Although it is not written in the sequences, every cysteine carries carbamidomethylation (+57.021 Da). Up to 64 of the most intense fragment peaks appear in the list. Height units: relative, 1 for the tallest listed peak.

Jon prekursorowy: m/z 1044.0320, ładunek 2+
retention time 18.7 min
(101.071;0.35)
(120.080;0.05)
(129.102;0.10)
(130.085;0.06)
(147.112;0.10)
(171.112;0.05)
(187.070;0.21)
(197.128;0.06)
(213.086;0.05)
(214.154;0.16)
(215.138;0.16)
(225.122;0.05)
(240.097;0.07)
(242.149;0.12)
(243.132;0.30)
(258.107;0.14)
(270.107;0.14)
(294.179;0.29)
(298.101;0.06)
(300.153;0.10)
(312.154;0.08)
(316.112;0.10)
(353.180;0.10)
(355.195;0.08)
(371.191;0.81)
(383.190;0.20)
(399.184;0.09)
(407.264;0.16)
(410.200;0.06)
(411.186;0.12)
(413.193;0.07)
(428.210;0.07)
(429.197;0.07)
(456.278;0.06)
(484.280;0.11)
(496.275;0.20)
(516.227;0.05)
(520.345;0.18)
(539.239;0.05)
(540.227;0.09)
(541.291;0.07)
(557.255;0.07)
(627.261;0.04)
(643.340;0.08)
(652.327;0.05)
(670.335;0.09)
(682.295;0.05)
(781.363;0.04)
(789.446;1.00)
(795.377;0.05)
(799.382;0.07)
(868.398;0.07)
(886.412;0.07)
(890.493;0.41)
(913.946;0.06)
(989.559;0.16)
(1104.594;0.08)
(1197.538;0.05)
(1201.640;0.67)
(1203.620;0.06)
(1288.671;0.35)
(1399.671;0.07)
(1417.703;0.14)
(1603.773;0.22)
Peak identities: {"Q immonium": 101.071, "F immonium": 120.080, "y1-H2O": 129.102, "y1-NH3": 130.085, "y1": 147.112, "internal LG": 171.112, "internal GE": 187.070, "internal PD": 213.086, "internal QL-CO": 214.154, "a2": 215.138, "b2-H2O": 225.122, "internal EQ-H2O": 240.097, "internal QL": 242.149, "b2": 243.132, "internal EQ": 258.107, "internal PGD": 270.107, "y2": 294.179, "internal GEE-H2O": 298.101, "internal LGE": 300.153, "internal PDV": 312.154, "internal GEE": 316.112, "b3-H2O": 353.180, "internal VTPG": 355.195, "b3": 371.191, "internal PGDI": 383.190, "internal SPDV": 399.184, "y3": 407.264, "internal EQLG": 428.210, "internal LGEE": 429.197, "internal PGDII": 496.275, "y4": 520.345, "b5": 541.291, "internal PGDIIF": 643.340, "b6-H2O": 652.327, "b6": 670.335, "b7-H2O": 781.363, "y7": 789.446, "b7": 799.382, "b8-H2O": 868.398, "b8": 886.412, "y8": 890.493, "y17-H2O(2+)": 913.946, "y9": 989.559, "y10": 1104.594, "y11": 1201.640, "y12": 1288.671, "y13": 1417.703, "y15": 1603.773}
Peptide matches:
- LEQLGEESPDVTPGDIIFK: 99%
PTMs: none
Elemental formula: C93H147N21O33
Theoretical neutral mass: 2086.0470 Da
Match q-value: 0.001
Observed mass: 2086.049 Da

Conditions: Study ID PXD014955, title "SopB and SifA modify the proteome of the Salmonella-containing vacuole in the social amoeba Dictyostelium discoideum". Species in the dataset: Dictyostelium discoideum and Salmonella enterica subsp. enterica serovar Typhimurium str. 14028S. Conditions of this sample: fraction: gel slice 6. Digestion protease: trypsin. Mass spectrometer: Q Exactive. Fragmentation method: HCD.